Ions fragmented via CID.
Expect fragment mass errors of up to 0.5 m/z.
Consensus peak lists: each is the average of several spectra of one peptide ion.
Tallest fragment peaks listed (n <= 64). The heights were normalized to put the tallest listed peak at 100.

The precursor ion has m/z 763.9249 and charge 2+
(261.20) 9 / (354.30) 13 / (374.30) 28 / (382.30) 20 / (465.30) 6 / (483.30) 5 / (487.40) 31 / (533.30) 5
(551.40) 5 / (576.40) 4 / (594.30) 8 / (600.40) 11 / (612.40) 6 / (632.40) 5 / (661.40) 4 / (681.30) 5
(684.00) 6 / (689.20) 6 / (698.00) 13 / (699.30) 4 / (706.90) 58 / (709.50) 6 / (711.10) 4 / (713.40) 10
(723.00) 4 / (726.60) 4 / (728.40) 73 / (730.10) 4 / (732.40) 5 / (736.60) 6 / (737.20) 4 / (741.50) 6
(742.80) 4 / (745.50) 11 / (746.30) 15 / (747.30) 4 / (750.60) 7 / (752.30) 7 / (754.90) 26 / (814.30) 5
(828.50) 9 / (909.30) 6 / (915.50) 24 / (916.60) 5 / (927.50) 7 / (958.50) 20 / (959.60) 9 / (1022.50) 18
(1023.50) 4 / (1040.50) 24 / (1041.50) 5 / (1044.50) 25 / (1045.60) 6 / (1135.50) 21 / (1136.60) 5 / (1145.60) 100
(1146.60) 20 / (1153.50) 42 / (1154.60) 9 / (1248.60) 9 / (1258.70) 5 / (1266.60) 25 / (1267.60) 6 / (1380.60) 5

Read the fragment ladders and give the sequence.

The precursor has m/z 763.9249 and charge 2+, which gives a neutral mass of 1525.835 Da.

y fragments, read from the C-terminus, starting with one water and one proton (19.018):
y2 261.20: +242.18 = a mass that would fit E + L/I, or K/Q + N
y3 374.30: +113.10 = L/I
y4 487.40: +113.10 = L/I
y5 600.40: +113.00 = L/I
y6 713.40: +113.00 = L/I
y7 828.50: +115.10 = D
y8 915.50: +87.00 = S
y9 1044.50: +129.00 = E
y10 1145.60: +101.10 = T
y11 1258.70: +113.10 = L/I
Taking the last y ion from MH+ leaves 268.14 = a mass that would fit H + M

b ladder from the N-terminus, baseline proton = 1.007:
b 382.30: +381.29 = unidentified residues
b 483.30: +101.00 = T
b 612.40: +129.10 = E
b 699.30: +86.90 = S
b 814.30: +115.00 = D
b 927.50: +113.20 = L/I
b 1040.50: +113.00 = L/I
b 1153.50: +113.00 = L/I
b 1266.60: +113.10 = L/I
b 1380.60: +114.00 = N
Delta mass, final b ion to full peptide (MH+ minus water): 128.23 = K/Q

These steps get as far as <gap 268.14>LTESDLLLLN(K/Q), leaving the gaps open. Mass does not tell L from I, so L stands for either.

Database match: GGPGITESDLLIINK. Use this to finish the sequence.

268.14 = GGPG (calculated 268.117)
The whole peptide comes to 1525.835 Da, against 1525.835 measured.

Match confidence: almost certain
Peak annotations:
y10	1145.60
y13(2+)	706.90
b12	1153.50
y4	487.40
y3	374.30
parent-H2O(2+)	754.90
b13	1266.60
y9	1044.50
y8	915.50
b11	1040.50
b12-H2O	1135.50
b5	382.30
y10 M+1	1146.60
b11-H2O	1022.50
y13-H2O(2+)	698.00
a5	354.30
y5	600.40
y6	713.40
y7	828.50
b12 M+1	1154.60
y2	261.20
b13-H2O	1248.60
b7-H2O	594.30
b10	927.50
b10-H2O	909.30
y9 M+1	1045.60
b13 M+1	1267.60
b7	612.40
b6-H2O	465.30
b9	814.30
b11 M+1	1041.50
y8 M+1	916.60
b6	483.30
b8-H2O	681.30
b14	1380.60
b12-H2O M+1	1136.60
y11	1258.70
b8	699.30
b11-H2O M+1	1023.50